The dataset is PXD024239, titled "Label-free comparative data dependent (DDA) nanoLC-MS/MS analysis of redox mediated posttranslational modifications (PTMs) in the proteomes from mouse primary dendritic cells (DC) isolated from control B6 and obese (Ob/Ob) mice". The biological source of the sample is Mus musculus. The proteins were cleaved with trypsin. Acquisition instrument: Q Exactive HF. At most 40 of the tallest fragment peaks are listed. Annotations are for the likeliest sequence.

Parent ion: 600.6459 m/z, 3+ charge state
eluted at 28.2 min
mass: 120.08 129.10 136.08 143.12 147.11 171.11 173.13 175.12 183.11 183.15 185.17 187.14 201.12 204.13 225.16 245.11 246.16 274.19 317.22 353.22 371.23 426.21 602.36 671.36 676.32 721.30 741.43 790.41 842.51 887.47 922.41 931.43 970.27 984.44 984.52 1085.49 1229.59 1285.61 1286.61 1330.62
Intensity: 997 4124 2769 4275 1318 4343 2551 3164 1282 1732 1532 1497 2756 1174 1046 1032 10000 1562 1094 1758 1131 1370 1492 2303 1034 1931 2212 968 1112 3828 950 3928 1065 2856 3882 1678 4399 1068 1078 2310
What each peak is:
- a2, 143.12
- b2, 171.11
- y1, 175.12
- y2, 246.16
- b4-H2O, 353.22
- b4, 371.23
- int DGRP, 426.21
- y6, 671.36
- y12, 1229.59
- y13, 1330.62
Sequence: GLVTVTPTTGSDGRPDAR [high, 90%]
Chemical formula: C74H126N24O28; Precursor error: -0.8 ppm; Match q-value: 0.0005; From protein: Dipeptidyl peptidase 3 (Dpp3, Q99KK7); Precursor neutral mass: 1798.916 Da; Specificity: one end was not made by the enzyme; Residues the ladder does not order: G1-L2, V3-T4, P7-D12, G13-D16